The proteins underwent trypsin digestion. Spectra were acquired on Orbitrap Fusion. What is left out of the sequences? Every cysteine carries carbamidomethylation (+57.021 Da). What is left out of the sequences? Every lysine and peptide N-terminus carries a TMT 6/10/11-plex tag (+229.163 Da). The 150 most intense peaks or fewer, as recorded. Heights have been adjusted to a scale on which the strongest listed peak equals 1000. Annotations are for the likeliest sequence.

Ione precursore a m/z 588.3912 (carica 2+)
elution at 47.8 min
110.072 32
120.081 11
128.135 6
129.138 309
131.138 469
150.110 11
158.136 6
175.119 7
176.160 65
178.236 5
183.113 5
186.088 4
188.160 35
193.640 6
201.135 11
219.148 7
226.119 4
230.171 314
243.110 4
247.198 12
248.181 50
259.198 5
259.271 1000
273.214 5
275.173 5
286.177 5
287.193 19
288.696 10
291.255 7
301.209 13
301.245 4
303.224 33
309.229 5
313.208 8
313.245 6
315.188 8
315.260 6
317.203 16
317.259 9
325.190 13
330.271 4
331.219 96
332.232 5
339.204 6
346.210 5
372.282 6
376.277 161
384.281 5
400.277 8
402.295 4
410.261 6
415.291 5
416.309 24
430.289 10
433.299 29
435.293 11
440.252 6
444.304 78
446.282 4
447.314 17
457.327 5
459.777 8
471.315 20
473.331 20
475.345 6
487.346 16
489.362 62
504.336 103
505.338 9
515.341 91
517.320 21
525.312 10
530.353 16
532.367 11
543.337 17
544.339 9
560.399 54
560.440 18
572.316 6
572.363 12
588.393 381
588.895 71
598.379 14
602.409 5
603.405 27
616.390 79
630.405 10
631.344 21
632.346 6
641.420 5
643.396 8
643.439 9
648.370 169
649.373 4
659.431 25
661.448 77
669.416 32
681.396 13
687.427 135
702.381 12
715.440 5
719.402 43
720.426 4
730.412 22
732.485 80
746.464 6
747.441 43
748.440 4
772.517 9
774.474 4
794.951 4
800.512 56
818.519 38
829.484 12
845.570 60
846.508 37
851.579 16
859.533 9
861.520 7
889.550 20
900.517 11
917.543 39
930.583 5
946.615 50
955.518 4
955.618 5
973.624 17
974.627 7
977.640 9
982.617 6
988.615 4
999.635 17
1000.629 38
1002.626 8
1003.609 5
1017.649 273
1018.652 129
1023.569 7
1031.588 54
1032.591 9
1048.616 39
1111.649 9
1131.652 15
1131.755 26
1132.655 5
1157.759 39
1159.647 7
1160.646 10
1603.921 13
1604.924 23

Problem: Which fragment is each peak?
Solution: 376.277: y1; 489.362: y2; 560.399: y3; 661.448: y4; 732.485: y5; 845.570: y6; 331.219: b1; 444.304: b2; 515.341: b3; 616.390: b4; 687.427: b5; 800.512: b6; 643.439: y4-H2O; 598.379: b4-H2O; 669.416: b5-H2O; 303.224: a1; 416.309: a2; 487.346: a3; 659.431: a5; 772.517: a6; 588.393: parent^2; 286.177: int LAT; 230.171: cleaved tag; 128.135: reporter ion; 129.138: reporter ion; 131.138: reporter ion; 588.895: parent^2+i

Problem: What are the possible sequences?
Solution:
1) TLATAIK [confident]

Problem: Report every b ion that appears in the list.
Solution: b1, b2, b3, b4, b5 and b6.

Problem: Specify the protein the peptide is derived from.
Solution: Heptaprenyl diphosphate synthase component 1 (hepS, P31112), residues 118 to 124.

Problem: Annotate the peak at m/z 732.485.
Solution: m/z 732.485 corresponds to y5, i.e. the last 5 residues (ATAIK), charge 1+.

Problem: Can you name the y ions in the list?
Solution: y1, y2, y3, y4, y5 and y6.